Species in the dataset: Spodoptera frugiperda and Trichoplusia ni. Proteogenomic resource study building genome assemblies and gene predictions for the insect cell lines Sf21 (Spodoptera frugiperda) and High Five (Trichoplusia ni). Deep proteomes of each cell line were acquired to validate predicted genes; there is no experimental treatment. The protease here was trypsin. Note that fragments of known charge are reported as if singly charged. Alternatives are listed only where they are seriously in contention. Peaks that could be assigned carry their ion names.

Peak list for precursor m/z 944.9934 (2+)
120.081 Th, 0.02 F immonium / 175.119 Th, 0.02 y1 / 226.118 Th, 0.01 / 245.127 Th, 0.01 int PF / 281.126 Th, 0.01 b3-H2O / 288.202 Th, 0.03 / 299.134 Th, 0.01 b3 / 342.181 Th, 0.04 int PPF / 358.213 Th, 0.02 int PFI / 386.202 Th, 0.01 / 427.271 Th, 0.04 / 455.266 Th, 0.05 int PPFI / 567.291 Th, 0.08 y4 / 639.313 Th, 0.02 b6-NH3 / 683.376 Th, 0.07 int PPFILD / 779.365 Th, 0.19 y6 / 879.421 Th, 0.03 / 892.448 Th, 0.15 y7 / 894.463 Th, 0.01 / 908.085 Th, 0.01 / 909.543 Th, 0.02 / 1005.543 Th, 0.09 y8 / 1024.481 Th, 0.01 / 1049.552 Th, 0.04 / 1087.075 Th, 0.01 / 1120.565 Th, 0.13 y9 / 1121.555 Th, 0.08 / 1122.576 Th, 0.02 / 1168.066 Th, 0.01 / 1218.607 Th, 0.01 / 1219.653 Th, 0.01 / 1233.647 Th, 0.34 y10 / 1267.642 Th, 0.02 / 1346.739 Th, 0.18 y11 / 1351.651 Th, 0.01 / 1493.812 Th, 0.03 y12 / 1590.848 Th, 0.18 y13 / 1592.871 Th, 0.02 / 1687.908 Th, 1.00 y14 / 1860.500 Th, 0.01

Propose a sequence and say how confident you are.
NSPPFILDILPDTYQR
Reliability: secure
Close rivals: none

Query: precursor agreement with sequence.
Computed m/z 944.9938, giving -0.4 ppm error.

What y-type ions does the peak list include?
y1, y4, y6, y7, y8, y9, y10, y11, y12, y13 and y14.

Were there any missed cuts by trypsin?
Count: 0.